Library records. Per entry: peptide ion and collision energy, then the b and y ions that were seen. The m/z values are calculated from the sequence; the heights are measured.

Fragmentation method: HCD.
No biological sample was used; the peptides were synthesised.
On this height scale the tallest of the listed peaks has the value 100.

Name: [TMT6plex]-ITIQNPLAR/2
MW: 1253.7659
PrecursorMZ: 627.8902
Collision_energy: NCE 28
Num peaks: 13
175.119 64 y1
343.254 96 b1
444.302 24 b2
456.293 23 y4
557.386 17 b3
570.336 7 y5
685.445 30 b4
698.394 22 y6
799.488 64 b5
811.478 16 y7
912.526 100 y8
1009.624 13 b7
1080.661 17 b8

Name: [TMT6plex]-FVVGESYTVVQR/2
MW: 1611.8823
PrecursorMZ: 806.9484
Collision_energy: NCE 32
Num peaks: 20
175.119 71 y1
303.178 8 y2
377.239 66 b1
402.246 14 y3
476.307 68 b2
575.375 50 b3
632.397 11 b4
761.440 32 b5
765.425 12 y6
848.472 22 b6
852.457 35 y7
981.500 13 y8
1011.535 17 b7
1038.521 100 y9
1112.583 32 b8
1137.590 91 y10
1211.651 29 b9
1236.658 88 y11
1310.719 18 b10
1438.778 34 b11

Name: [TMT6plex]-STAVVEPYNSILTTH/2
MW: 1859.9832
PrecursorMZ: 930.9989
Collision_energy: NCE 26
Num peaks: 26
156.077 74 y1
257.124 45 y2
317.202 6 b1
358.172 46 y3
418.250 5 b2
471.256 37 y4
489.287 10 b3
584.340 5 y5
588.355 28 b4
671.372 6 y6
686.859 24 y12(2+)
687.424 34 b5
785.415 6 y7
816.466 100 b6
1045.531 18 y9
1076.583 11 b8
1174.574 6 y10
1190.625 9 b9
1273.642 7 y11
1277.657 13 b10
1372.711 8 y12
1390.742 18 b11
1443.748 2 y13
1503.826 21 b12
1604.873 12 b13
1705.921 5 b14

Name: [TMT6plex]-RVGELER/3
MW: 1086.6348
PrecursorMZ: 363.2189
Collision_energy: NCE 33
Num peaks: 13
175.119 100 y1
193.639 22 b1(2+)
209.126 8 y3(2+)
271.684 5 b3(2+)
304.162 42 y2
336.206 84 b4(2+)
392.748 21 b5(2+)
417.246 62 y3
457.269 51 b6(2+)
546.288 20 y4
603.310 35 y5
671.404 5 b4
702.378 19 y6

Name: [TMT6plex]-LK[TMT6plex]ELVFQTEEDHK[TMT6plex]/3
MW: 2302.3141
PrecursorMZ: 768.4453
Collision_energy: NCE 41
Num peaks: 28
257.171 11 y2(2+)
314.684 5 y3(2+)
343.254 13 b1
350.760 5 b2(2+)
376.276 63 y1
415.281 79 b3(2+)
443.727 3 y5(2+)
471.823 79 b4(2+)
513.335 100 y2
521.357 57 b5(2+)
594.891 24 b6(2+)
628.362 16 y3
658.921 22 b7(2+)
709.445 6 b8(2+)
757.404 14 y4
773.966 6 b9(2+)
829.555 35 b3
886.447 18 y5
896.001 10 b11(2+)
942.639 31 b4
987.494 22 y6
1041.707 24 b5
1115.553 7 y7
1188.776 11 b6
1262.621 12 y8
1316.834 5 b7
1361.690 7 y9
1790.994 4 b11

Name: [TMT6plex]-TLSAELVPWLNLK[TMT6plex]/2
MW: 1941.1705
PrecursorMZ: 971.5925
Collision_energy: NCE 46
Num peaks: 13
331.218 45 b1
376.276 26 y1
444.302 27 b2
489.360 13 y2
531.334 42 b3
602.371 36 b4
603.403 15 y3
716.487 8 y4
731.414 100 b5
844.498 29 b6
902.566 2 y5
943.566 6 b7
999.619 5 y6

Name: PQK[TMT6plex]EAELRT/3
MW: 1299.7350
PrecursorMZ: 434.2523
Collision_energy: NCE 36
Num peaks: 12
120.066 9 y1
226.119 54 b2
276.167 10 y2
292.192 46 b3(2+)
356.713 10 b4(2+)
389.251 84 y3
518.293 35 y4
538.319 100 y7(2+)
589.330 45 y5
602.348 80 y8(2+)
718.373 32 y6
912.499 3 b6

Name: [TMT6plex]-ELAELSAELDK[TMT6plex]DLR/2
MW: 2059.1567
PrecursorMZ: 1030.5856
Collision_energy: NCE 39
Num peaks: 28
175.119 17 y1
288.203 100 y2
359.213 52 b1
403.230 5 y3
472.297 32 b2
543.334 26 b3
672.377 41 b4
694.901 2 y10(2+)
760.488 45 y4
785.461 17 b5
829.474 1 b11(2+)
851.483 4 y13(2+)
872.493 9 b6
875.515 3 y5
886.988 9 b12(2+)
943.530 8 b7
988.599 7 y6
1072.572 8 b8
1117.641 3 y7
1185.656 2 b9
1188.679 5 y8
1275.711 9 y9
1300.683 7 b10
1388.795 5 y10
1517.837 3 y11
1588.874 4 y12
1701.958 4 y13
1772.968 4 b12

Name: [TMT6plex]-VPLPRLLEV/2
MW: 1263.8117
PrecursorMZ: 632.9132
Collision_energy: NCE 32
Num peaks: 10
247.129 1 y2
329.239 98 b1
396.768 9 b5(2+)
453.310 3 b6(2+)
509.852 4 b7(2+)
539.375 11 b3
574.374 21 b8(2+)
726.451 5 y6
839.535 1 y7
936.588 100 y8